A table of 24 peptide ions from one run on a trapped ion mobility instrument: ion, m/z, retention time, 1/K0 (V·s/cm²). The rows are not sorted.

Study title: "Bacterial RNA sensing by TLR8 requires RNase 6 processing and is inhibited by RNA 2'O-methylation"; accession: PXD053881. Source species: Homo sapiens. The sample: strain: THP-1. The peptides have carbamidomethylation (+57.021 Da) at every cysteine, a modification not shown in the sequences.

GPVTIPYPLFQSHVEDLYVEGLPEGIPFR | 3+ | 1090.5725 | 90.8 min | 1.066
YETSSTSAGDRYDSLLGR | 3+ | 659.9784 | 40.4 min | 0.851
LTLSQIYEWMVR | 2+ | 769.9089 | 91.3 min | 1.025
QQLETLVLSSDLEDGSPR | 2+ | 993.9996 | 71.7 min | 1.157
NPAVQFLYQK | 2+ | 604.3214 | 49.9 min | 0.912
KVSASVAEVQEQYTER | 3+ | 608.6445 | 31.2 min | 0.828
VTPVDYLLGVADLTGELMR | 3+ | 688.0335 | 95.3 min | 0.972
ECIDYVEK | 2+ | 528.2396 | 20.2 min | 0.874
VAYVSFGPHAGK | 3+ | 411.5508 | 28.6 min | 0.743
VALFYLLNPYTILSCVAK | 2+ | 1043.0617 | 95.2 min | 1.210
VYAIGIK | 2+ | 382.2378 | 31.1 min | 0.737
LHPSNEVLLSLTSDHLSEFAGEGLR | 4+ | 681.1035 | 79.3 min | 0.886
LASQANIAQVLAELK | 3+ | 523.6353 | 83.8 min | 0.798
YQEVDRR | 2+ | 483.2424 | 3.0 min | 0.802
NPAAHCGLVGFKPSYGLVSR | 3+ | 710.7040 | 49.6 min | 0.919
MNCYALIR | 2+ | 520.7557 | 38.1 min | 0.881
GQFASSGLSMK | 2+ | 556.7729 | 30.2 min | 0.899
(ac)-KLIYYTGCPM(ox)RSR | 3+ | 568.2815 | 59.7 min | 0.796
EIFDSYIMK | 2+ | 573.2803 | 64.3 min | 0.868
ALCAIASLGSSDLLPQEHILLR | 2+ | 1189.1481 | 83.4 min | 1.421
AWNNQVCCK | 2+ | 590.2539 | 13.9 min | 0.883
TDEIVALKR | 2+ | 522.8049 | 20.1 min | 0.859
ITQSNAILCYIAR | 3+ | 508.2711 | 69.4 min | 0.781
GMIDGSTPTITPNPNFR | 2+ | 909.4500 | 62.9 min | 1.070